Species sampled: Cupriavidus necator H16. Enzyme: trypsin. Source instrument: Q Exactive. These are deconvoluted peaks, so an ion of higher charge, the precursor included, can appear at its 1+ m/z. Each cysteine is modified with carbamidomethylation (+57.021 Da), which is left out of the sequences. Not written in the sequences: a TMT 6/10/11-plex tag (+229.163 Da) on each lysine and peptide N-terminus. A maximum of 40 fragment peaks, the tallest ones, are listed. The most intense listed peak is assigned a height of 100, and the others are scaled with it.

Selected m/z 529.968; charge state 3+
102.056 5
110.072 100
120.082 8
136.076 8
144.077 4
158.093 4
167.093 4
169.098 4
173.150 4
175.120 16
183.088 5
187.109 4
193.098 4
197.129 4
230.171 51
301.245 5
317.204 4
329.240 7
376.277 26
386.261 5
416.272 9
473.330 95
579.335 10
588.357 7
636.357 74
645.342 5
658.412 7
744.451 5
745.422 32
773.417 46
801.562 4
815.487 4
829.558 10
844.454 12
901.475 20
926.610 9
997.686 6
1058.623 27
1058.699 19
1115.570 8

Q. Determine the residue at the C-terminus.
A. K = lysine.

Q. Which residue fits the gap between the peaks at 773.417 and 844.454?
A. Taking the difference yields 71.037, in agreement with alanine (A), residue mass 71.037.

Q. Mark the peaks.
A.
376.277 → y1
473.330 → y2
588.357 → y3
744.451 → y5
815.487 → y6
329.240 → b1
416.272 → b2
579.335 → b3
636.357 → b4
773.417 → b5
844.454 → b6
901.475 → b7
1115.570 → b9
301.245 → a1
745.422 → a5
110.072 → immonium H
136.076 → immonium Y
230.171 → cleaved tag

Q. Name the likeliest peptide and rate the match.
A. VSYGHAGVDPK (confidence 0.99)

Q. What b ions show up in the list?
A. b1, b2, b3, b4, b5, b6, b7 and b9.

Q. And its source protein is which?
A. Beta-ketothiolase BktB (bktB, Q0KBP1), residues 278 to 288.

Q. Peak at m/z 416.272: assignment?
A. mz=416.272; ion=b2; description=the first 2 residues (VS), charge 1+